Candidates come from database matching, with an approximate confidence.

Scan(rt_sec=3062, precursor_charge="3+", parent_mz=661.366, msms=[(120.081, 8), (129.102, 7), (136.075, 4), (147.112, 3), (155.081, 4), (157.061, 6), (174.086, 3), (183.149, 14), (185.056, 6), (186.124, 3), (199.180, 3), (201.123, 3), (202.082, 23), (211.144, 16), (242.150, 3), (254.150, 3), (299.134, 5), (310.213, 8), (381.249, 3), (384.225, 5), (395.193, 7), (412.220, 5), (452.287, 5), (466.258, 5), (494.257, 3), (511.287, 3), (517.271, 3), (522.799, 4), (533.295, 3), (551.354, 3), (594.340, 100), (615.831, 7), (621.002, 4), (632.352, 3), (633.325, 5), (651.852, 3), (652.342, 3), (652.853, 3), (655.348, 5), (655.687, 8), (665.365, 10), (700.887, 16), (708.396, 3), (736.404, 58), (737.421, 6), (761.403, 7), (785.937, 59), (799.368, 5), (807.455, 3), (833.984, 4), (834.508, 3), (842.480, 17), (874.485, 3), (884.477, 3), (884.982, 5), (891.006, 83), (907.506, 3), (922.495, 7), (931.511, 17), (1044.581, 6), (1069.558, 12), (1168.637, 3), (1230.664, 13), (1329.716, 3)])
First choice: SNPLVAAVGEIGLVEEKEK
Chance of being right: 99%
Modified residues: none
Monoisotopic mass: 1981.0732 Da
Intensity explained: 83%
Order not shown by the fragments: G9-E10, V14-E15, E16-E18
Peaks accounted for: {"y17^3+": 594.340, "y17^2+": 891.006, "y15^2+": 785.937, "y14^2+": 736.404, "b2": 202.082, "y16^2+": 842.480, "y8": 931.511, "y13^2+": 700.887, "int. PL": 211.144, "int. PL-28": 183.149, "y11": 1230.664, "y12^2+": 665.365, "precursor-17^3+": 655.687, "int. PLV": 310.213, "y1-18": 129.102, "y6": 761.403, "y11^2+": 615.831, "b4-17": 395.193, "b2-17": 185.056, "y9": 1044.581, "a4": 384.225, "int. PLVAA": 452.287, "b3": 299.134, "y8^2+": 466.258, "b4": 412.220, "y9^2+": 522.799, "y7": 874.485, "y4": 533.295, "y12": 1329.716, "int. PLVAAV": 551.354, "b5": 511.287, "a2": 174.086, "b5-17": 494.257, "y18^3+": 632.352, "y1": 147.112, "int. PLVA": 381.249, "int. VAA": 242.150}

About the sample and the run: Sample conditions: run type: standard. Spectra were acquired by HCD fragmentation. Source: synthetic peptides.